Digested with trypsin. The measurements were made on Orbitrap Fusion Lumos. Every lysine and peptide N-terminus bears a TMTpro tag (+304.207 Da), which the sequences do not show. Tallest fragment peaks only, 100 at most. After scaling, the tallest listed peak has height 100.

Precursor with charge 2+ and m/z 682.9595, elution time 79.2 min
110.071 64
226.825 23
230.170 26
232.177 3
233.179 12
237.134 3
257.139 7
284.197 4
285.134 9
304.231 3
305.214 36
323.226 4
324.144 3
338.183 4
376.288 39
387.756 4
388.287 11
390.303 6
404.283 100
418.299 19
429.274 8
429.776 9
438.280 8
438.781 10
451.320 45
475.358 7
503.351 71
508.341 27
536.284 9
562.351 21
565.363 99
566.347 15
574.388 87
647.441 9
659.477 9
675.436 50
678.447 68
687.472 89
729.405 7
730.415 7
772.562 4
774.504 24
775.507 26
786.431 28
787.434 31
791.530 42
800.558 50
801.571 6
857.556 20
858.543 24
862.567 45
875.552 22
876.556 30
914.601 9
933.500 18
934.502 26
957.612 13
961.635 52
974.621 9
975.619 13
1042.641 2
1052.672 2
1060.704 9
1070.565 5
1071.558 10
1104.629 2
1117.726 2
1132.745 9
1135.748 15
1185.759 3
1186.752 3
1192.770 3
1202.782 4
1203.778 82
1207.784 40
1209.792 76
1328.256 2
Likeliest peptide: VVALLGGK
Estimated probability: 99%
Mods: only the fixed ones | Explained intensity: 51% | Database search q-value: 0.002
Ion assignments:
internal VAL	284.197
tag ion	305.214
a1	376.288
y5-NH3(2+)	387.756
b1	404.283
y1	451.320
a2	475.358
b2	503.351
y2	508.341
y3	565.363
b3	574.388
a4	659.477
y4	678.447
b4	687.472
a5	772.562
y5-NH3	774.504
y5	791.530
b5	800.558
y6	862.567
b7	914.601
y7	961.635
Looks chimeric with: ISGLVTVHFGYDK, 3+, precursor 682.06. Ions: b3 562.351, y2 566.347, b4 675.436, y3 729.405, y4 786.431, b6 875.552, y5 933.500, b7 974.621, y6 1070.565